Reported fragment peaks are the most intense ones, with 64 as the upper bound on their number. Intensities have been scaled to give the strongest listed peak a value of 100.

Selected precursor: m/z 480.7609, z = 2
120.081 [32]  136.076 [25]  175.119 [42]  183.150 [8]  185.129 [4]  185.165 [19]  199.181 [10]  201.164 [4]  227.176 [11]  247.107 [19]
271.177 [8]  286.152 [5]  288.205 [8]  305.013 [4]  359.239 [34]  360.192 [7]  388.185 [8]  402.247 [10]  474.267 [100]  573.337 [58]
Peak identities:
mz,ion
175.119,y1
288.205,y2
359.239,y3
474.267,y4
573.337,y5
388.185,b3
271.177,y2-17
247.107,a2
360.192,a3
185.129,int(AL)
136.076,Imm-Y
Peptide: (pyro)-QYLVDALR - very strong, 99%
Modifications: cyclisation to pyroglutamate on the N-terminus | Elemental formula: C44H69N11O13 | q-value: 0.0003 | Precursor neutral mass: 959.507 Da | Order not fixed by the main ion series: Q1-L3

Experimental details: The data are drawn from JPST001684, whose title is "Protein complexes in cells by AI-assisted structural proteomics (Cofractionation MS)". The sample was sourced from Bacillus subtilis subsp. subtilis str. 168. Conditions of this sample: strain: 168. Proteolysis: trypsin. Tandem mass spectra were obtained on Q Exactive.